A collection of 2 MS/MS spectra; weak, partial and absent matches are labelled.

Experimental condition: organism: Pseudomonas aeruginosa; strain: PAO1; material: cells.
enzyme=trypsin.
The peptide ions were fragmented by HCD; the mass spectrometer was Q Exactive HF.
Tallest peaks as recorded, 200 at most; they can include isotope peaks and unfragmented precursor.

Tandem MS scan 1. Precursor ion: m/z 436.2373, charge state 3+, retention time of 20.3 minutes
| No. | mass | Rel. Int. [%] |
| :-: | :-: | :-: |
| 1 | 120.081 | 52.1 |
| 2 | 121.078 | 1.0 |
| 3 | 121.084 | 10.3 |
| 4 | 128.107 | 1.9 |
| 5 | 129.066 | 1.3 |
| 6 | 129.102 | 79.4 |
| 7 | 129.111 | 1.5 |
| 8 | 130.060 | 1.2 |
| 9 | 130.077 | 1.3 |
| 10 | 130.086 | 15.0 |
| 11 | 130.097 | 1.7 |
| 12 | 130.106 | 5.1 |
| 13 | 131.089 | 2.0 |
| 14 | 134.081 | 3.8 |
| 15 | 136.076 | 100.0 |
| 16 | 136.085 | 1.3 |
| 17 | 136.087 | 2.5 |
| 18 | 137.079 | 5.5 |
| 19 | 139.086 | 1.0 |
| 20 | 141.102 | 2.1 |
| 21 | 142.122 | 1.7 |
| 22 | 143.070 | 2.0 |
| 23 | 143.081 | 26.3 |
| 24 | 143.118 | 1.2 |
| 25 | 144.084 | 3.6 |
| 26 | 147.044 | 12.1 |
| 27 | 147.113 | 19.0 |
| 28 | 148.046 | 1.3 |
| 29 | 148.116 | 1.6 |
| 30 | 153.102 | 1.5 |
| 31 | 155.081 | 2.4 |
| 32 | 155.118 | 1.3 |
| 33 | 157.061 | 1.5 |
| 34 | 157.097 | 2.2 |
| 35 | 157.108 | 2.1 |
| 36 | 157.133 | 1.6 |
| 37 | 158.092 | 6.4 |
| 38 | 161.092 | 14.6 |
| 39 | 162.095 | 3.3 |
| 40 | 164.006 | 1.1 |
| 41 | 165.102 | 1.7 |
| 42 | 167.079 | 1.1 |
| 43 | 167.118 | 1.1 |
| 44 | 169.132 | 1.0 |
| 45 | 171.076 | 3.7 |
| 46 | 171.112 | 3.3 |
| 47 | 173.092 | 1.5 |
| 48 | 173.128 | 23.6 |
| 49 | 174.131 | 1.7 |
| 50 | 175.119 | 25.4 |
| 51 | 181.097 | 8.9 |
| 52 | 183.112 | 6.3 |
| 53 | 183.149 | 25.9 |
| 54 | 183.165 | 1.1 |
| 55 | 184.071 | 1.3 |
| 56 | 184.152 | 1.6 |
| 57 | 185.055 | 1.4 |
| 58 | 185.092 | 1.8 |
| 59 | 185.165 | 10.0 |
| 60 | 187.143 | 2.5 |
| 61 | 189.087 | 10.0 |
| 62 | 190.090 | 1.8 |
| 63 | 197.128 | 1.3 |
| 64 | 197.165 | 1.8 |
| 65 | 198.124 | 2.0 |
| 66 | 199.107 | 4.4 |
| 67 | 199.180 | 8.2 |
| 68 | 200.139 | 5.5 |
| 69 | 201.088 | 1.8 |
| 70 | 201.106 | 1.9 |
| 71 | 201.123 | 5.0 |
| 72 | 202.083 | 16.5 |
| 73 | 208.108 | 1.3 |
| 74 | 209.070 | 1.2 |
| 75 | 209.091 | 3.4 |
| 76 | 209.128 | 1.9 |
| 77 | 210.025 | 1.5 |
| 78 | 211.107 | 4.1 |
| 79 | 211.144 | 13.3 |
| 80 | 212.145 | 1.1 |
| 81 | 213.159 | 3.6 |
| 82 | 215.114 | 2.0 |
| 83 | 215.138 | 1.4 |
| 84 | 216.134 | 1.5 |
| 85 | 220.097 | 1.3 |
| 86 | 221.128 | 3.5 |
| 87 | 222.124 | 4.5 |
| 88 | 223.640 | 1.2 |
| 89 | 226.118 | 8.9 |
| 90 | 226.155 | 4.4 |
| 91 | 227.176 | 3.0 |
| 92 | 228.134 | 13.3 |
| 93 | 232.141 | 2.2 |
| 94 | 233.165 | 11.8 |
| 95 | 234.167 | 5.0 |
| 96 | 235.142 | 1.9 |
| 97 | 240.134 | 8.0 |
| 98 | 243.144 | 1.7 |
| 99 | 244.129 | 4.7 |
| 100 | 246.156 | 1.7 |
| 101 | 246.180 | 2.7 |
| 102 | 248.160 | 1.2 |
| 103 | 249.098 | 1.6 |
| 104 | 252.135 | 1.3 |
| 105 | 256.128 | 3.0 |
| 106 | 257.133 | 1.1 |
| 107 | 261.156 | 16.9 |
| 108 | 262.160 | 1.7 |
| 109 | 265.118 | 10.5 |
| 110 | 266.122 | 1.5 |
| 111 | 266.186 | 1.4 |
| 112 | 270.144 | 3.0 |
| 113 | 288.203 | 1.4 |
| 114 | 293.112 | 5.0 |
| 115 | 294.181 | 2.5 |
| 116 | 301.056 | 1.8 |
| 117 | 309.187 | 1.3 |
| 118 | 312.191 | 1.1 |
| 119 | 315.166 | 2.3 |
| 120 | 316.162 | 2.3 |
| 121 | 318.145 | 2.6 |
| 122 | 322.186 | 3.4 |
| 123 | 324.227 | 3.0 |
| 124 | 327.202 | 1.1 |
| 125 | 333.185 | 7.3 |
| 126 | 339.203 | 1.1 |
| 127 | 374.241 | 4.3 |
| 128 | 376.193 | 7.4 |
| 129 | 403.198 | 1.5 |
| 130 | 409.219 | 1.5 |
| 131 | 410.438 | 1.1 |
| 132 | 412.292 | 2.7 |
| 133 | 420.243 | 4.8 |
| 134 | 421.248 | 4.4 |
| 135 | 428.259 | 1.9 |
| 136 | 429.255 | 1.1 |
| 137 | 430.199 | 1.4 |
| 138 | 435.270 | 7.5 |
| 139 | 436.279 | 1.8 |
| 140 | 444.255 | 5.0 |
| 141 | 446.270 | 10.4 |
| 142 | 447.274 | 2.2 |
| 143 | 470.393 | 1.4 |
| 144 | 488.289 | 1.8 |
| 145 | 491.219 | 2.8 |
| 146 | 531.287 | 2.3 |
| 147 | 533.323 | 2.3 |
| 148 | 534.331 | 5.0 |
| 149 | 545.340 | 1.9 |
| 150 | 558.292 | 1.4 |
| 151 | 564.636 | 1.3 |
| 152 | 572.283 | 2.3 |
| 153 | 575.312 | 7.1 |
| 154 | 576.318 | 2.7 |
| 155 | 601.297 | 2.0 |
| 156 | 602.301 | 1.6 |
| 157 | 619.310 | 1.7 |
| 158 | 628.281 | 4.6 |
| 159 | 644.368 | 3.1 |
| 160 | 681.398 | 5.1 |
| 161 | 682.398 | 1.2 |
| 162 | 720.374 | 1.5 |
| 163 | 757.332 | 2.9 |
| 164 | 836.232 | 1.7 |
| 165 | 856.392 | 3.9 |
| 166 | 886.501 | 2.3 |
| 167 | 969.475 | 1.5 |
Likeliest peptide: YEKPTISNLNK
Posterior probability: 95%
Alternative assignments: -
Mods: none
Intensity explained: 34%
Marked peaks: 129.102 = y1-H2O+; 130.086 = y1-NH3+; 131.089 = y1-NH3+ iso1; 136.076 = Y immonium; 137.079 = Y immonium iso1; 147.113 = y1+; 148.116 = y1+ iso1; 211.107 = b3++; 243.144 = y2-H2O+; 244.129 = y2-NH3+; 261.156 = y2+; 262.160 = y2+ iso1; 265.118 = a2+; 266.122 = a2+ iso1; 293.112 = b2+; 294.181 = int. PTI-H2O; 312.191 = int. PTI; 315.166 = int. ISN; 327.202 = int. KPT; 374.241 = y3+; 403.198 = b3-H2O+; 488.289 = y4+; 558.292 = y5-NH3+; 572.283 = b10-NH3++; 575.312 = y5+; 576.318 = y5+ iso1; 601.297 = b5-H2O+; 619.310 = b5+; 886.501 = y8+

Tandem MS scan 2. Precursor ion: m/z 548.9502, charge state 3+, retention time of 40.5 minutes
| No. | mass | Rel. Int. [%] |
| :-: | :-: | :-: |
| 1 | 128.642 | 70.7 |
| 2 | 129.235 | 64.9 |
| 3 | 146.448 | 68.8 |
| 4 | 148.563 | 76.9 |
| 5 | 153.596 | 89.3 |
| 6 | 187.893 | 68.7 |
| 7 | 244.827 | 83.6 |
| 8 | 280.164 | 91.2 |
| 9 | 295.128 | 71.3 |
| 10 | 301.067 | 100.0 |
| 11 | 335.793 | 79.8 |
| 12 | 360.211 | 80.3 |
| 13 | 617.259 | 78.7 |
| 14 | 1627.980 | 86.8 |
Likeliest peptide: SDLSADINENLIVEL
Posterior probability: 35%
Alternative assignments: -
Marked peaks: 360.211 = y3+